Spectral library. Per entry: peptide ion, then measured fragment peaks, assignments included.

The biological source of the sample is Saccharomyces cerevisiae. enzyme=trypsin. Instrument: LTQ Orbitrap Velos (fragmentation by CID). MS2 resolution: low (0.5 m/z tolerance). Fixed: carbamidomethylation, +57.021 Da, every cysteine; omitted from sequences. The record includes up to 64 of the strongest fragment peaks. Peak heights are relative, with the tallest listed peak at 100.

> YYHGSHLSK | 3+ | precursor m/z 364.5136
110.16 11 imm H
129.13 16
136.04 54 imm Y
147.14 11 y1
175.16 9
185.20 8
199.16 10
203.07 9
215.10 18
216.16 9
229.20 13
233.07 11
234.20 26 y2
242.44 10
244.25 10
251.24 12
256.12 10
259.22 21
260.33 10
261.25 13 b4^2
262.22 10
265.20 16
266.21 9
272.25 8
274.33 10
275.23 8
276.27 11
277.27 13
286.31 14 y5^2
292.31 14
299.20 89 a2
300.19 17
301.24 18
302.29 11
303.21 26
304.39 12
305.24 25
307.44 8
308.29 8
310.40 9
314.96 10 y6^2
318.21 18
319.27 28
320.30 33
321.30 19
322.32 29
327.40 21
328.23 25
329.28 34
330.34 15
335.19 12
336.36 17
337.40 14
347.30 40 y3
374.27 9
383.46 100 y7^2
419.33 10
429.64 9
447.48 14
464.87 47 y8^2
466.05 10
482.27 9
488.91 8
493.94 11
Match probability: 0.99

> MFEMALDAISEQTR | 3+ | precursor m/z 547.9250
175.08 4
177.21 2
206.16 3
217.11 2
229.16 3
251.15 7 a2
254.28 4
276.27 8 y2
277.27 2
279.20 6 b2
300.32 2
301.96 4
310.72 9 y5^2
311.44 2
345.28 2
367.38 10 y6^2
386.31 2 y3-H2O
387.30 3 y3-NH3
393.79 2
402.88 3 y7^2
404.40 16 y3
408.26 3 b3
419.66 4
435.39 2
445.34 2
455.31 13 b8^2
456.19 2
460.26 2 y8^2
475.33 2
485.35 2
488.54 2
499.33 2
502.60 2
503.47 4
504.35 3
507.44 2
508.43 2
511.62 16 b9^2
512.36 6
515.38 8 y4-H2O
516.42 5
602.36 13 y5-H2O
603.33 4
610.30 10 b5
611.36 3 b5 iso1
617.94 2 y11^2
620.39 100 y5
621.31 18 y5 iso1
621.92 3
630.17 2
720.82 4
723.46 10 b6
724.49 3 b6 iso1
733.51 8 y6
734.51 7
747.34 3
756.17 4 y13^2
786.48 2
804.54 2 y7
838.46 16 b7
839.59 2 b7 iso1
909.49 36 b8
910.58 16 b8 iso1
1022.68 5 b9
Match probability: 0.99

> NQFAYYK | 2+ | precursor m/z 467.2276
136.27 4 imm Y
147.24 6 y1
184.15 7
209.11 14
218.22 4
219.18 4
221.13 11
225.20 5 b2-H2O
226.15 28 b2-NH3
227.19 5
243.18 48 b2
244.21 5
249.18 21
283.15 30
292.36 4
310.26 19 y2
327.32 7
328.29 7
331.35 23
332.38 4
338.35 4
339.29 8
340.21 17
342.37 6
347.18 5
350.58 4
356.26 18
364.34 5
373.41 8
375.42 6
390.30 19 b3
391.22 5 b3 iso1
393.35 5
401.51 14
402.37 4
403.47 4
404.39 4
406.39 9
407.32 6
409.34 9
410.41 8
421.25 13
423.37 6
424.34 24
426.30 7
427.31 16
428.39 5
429.38 9
430.39 4
431.36 11
432.46 6
436.46 5
441.64 20
442.34 11
473.31 20 y3
474.30 4 y3 iso1
544.32 42 y4
545.31 15 y4 iso1
573.44 6
584.40 10
590.34 6
691.45 100 y5
692.49 26 y5 iso1
829.51 4
Match probability: 0.99